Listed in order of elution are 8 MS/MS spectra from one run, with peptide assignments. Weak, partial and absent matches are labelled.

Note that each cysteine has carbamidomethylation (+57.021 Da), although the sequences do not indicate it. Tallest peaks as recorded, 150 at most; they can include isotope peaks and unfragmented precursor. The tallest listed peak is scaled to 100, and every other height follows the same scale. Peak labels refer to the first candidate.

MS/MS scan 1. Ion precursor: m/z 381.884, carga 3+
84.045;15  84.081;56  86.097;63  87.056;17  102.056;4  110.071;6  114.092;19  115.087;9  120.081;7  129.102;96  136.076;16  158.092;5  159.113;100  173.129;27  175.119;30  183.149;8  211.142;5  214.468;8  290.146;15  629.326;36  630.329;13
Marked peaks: no assignments
Sequences that fit: no reliable match

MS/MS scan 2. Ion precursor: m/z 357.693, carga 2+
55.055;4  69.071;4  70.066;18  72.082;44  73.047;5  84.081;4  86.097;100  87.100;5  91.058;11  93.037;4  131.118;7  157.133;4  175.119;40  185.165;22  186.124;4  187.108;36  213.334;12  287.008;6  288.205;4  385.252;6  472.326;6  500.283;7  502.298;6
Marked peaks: no assignments
Sequences that fit: no confident match

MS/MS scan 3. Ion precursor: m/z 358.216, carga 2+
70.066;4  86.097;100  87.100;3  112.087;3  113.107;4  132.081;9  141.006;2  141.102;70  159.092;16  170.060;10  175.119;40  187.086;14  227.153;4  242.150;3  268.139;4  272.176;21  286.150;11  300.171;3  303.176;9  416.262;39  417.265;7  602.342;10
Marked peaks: no assignments
Sequences that fit: none found

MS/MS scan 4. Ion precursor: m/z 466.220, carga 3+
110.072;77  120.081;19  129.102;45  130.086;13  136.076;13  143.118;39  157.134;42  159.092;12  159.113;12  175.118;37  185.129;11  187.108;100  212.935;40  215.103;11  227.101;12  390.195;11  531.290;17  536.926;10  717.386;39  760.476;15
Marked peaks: no assignments
Sequences that fit: unidentified

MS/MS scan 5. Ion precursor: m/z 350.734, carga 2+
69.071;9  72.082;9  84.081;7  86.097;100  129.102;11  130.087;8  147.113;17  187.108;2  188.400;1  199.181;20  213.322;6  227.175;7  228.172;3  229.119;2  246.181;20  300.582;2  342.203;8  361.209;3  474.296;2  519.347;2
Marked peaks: no assignments
Sequences that fit: no reliable match

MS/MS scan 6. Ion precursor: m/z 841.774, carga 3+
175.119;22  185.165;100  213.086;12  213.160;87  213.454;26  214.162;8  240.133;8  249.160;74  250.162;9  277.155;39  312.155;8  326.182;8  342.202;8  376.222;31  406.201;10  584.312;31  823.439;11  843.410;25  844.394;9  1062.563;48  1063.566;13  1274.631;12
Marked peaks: no assignments
Sequences that fit: unidentified

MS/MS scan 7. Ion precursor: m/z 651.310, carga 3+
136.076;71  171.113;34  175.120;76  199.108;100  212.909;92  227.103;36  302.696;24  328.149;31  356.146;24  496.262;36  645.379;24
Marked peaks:
| m/z | ion |
|---|---|
| 175.120 | y1+ +R |
| 645.379 | y5+ |
| 199.108 | b2+ +TP |
| 328.149 | b3+ +E |
| 171.113 | a2+ |
| 227.103 | PE internal |
| 356.146 | PEE internal |
| 136.076 | Imm-Y |
Sequences that fit:
* TPEEYMGDVIGDLNSRR: 0.50
* none of these: 0.50

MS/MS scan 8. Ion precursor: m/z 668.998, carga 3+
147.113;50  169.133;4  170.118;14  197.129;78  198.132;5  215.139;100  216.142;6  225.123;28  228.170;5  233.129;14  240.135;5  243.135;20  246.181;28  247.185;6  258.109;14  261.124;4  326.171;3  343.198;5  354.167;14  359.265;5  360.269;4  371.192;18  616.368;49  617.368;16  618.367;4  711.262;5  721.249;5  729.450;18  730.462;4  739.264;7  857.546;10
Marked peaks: no assignments
Sequences that fit: none found

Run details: In terms of species, the sample is from Microbacterium sp. LEw-1055. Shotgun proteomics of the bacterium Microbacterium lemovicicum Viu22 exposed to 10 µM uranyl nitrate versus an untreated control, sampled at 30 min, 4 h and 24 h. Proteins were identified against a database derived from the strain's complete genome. Conditions of this sample: strain: Viu22. Protease for the digest: trypsin. What were the spectra measured on? Q Exactive HF.